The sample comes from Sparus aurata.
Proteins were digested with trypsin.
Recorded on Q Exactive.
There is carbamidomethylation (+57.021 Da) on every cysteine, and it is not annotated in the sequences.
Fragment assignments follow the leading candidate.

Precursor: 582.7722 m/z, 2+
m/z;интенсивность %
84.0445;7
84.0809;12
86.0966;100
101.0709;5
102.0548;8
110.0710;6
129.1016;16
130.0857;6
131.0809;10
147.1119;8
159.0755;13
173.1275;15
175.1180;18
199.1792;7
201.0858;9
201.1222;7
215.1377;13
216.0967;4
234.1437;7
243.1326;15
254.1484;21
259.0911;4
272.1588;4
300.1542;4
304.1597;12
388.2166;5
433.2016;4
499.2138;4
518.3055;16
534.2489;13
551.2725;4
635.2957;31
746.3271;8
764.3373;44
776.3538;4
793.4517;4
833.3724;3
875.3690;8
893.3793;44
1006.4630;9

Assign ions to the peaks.
- E-H2O immonium, 84.0445
- L/I immonium, 86.0966
- E immonium, 102.0548
- a2, 131.0809
- b2, 159.0755
- int(SL-CO), 173.1275
- y1, 175.1180
- int(SL), 201.1222
- int(LE-CO), 215.1377
- int(LE), 243.1326
- b3-H2O, 254.1484
- int(EE), 259.0911
- b3, 272.1588
- y2, 304.1597
- y3, 433.2016
- y4, 534.2489
- y5, 635.2957
- y6-H2O, 746.3271
- y6, 764.3373
- y7-H2O, 875.3690
- y7, 893.3793
- y8, 1006.4630

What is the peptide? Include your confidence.
ASLEETTEER (99%)

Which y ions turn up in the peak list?
y1, y2, y3, y4, y5, y6, y7 and y8.

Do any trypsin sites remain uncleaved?
No missed sites.